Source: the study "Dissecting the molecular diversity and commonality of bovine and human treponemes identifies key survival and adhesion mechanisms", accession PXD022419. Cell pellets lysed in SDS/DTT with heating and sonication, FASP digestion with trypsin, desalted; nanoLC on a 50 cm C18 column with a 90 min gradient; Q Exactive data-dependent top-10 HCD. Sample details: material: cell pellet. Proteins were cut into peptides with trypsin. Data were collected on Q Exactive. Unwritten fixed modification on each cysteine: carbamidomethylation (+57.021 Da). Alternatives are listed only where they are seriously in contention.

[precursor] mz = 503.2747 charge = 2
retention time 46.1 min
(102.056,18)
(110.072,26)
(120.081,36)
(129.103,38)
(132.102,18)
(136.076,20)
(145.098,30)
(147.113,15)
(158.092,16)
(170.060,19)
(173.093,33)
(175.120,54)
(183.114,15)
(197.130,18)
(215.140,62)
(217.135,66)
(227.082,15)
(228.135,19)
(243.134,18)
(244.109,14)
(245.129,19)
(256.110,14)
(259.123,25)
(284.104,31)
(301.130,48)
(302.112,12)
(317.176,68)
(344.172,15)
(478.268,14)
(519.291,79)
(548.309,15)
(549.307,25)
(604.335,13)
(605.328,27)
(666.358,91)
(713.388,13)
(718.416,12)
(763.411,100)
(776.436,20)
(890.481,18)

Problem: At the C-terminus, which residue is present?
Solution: Arginine, symbol R.

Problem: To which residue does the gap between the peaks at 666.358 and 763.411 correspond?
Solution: That is a gap of 97.053, so it matches proline (P) (residue mass 97.053).

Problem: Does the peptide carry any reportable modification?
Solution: Nope.

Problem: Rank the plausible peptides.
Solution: IEPFGSLSR
Conf.: almost certain, 98%
Lower-ranked matches: nothing close

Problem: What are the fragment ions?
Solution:
Imm-E: 102.056
Imm-F: 120.081
y1-NH3+: 158.092
y1+: 175.120
a2+: 215.140
b2+: 243.134
y5+: 519.291
y6+: 666.358
y7+: 763.411

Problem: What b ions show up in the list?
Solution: b2.

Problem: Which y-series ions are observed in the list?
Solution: y1, y5, y6 and y7.

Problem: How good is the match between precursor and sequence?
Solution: Against the calculated m/z of 503.2718, the error is +5.7 ppm.

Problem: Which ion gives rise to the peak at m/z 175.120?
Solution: The peak at m/z 175.120 belongs to y1+, i.e. the last residue (R), charge 1+.